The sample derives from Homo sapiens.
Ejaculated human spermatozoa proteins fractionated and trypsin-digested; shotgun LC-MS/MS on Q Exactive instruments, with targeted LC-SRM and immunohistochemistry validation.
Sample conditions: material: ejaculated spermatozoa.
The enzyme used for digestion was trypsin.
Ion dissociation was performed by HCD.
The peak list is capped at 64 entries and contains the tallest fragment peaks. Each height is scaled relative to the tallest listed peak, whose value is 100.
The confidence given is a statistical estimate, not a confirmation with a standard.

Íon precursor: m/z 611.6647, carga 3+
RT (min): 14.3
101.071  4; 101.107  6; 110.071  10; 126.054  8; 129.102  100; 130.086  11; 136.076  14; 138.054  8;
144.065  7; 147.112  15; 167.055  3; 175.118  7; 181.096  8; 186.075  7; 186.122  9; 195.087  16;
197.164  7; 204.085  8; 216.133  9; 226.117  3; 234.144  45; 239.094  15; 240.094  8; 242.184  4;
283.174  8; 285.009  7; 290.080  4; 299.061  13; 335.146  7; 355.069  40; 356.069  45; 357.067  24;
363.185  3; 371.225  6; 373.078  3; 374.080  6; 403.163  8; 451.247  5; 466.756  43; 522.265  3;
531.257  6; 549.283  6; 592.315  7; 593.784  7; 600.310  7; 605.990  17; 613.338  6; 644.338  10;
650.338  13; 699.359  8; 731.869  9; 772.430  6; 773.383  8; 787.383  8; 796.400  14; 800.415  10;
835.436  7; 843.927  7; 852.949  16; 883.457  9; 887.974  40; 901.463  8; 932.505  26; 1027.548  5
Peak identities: 147.112 y_1; 234.144 y_2; 363.185 y_3; 549.283 y_5; 650.338 y_6; 835.436 y_8; 932.505 y_9; 466.756 y_9(2+); 731.869 y_13(2+); 796.400 y_14(2+); 852.949 y_15(2+); 242.184 b_2; 371.225 b_3; 531.257 b_4; 644.338 b_5; 772.430 b_6; 901.463 b_7; 451.247 b_7(2+); 592.315 b_10(2+); 800.415 b_14(2+); 843.927 b_15(2+); 129.102 y_1-H2O; 130.086 y_1-NH3; 216.133 y_2-H2O; 522.265 y_10-H2O(2+); 787.383 y_14-H2O(2+); 883.457 b_7-H2O; 101.107 a_1; 605.990 p-NH3(3+); 283.174 internal PGK; 403.163 internal LEC[Carbamidomethyl]
Suggested sequence: KLEC[Carbamidomethyl]LKEPGKTSVESK
Confidence: confident
Precursor mass error: +0.5 ppm
Share of listed intensity explained: 54%
Protein match: Calcium-binding tyrosine phosphorylation-regulated protein (CABYR, O75952)
Position in protein: 79-94
Observed mass: 1831.972 Da